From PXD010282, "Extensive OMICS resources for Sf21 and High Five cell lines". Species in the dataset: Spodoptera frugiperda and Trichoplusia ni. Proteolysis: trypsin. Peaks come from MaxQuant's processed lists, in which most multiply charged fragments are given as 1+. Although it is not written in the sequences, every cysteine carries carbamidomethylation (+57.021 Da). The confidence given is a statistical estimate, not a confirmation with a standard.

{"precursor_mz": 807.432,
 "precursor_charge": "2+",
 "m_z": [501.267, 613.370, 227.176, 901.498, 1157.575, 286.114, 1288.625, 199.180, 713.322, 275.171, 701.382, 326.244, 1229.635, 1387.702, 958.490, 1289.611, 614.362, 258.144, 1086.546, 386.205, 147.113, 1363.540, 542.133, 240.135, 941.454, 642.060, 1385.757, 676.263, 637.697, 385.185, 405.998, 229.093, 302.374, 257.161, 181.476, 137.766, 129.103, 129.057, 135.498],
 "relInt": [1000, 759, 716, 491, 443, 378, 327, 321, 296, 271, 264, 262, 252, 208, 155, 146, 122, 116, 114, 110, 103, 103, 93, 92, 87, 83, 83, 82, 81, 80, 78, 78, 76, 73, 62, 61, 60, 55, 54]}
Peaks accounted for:
y1 +K 147.113
y2 +Q 275.171
y5 +PLQ 613.370
y8 +TED 958.490
y9 +Q 1086.546
y10 +A 1157.575
y11 +M 1288.625
y12 +V 1387.702
b2 +IL 227.176
b3 +V 326.244
y1-H2O 129.103
y2-H2O 257.161
y2-NH3 258.144
y3-NH3 386.205
y8-NH3 941.454
a2 199.180
Suggested sequence: ILVMAQTEDPLQQK - 99%
Mods: none; Chemical formula: C70H120N18O23S; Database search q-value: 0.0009; Neutral mass: 1612.849 Da; Termini: one end was not made by the enzyme